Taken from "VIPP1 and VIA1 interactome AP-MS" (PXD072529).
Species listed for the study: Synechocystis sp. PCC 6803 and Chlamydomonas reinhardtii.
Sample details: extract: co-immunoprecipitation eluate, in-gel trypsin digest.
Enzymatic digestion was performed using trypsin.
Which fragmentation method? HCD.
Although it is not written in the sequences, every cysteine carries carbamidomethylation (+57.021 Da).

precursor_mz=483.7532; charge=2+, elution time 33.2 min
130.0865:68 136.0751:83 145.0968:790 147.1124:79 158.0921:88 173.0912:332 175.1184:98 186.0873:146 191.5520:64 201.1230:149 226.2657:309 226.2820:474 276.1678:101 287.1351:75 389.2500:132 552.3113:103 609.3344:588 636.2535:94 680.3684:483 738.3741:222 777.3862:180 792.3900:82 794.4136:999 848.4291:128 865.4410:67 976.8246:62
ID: TANAGYLTR
Confidence: high
Modifications: none | Calculated mass: 965.4930 Da | Precursor error: -1.2 ppm | Explained intensity: 75% | Bond coverage: 8 of 8 | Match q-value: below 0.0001 | Protein's organism: Chlamydomonas reinhardtii | Stretches of unproven order: none
Ions assigned:
imm. Y 136.0751
a2 145.0968
y1-NH3 158.0921
b2 173.0912
y1 175.1184
internal AN 186.0873
y2 276.1678
b3 287.1351
y3 389.2500
y4 552.3113
y5 609.3344
y6 680.3684
y7-NH3 777.3862
b8 792.3900
y7 794.4136
y8-NH3 848.4291
y8 865.4410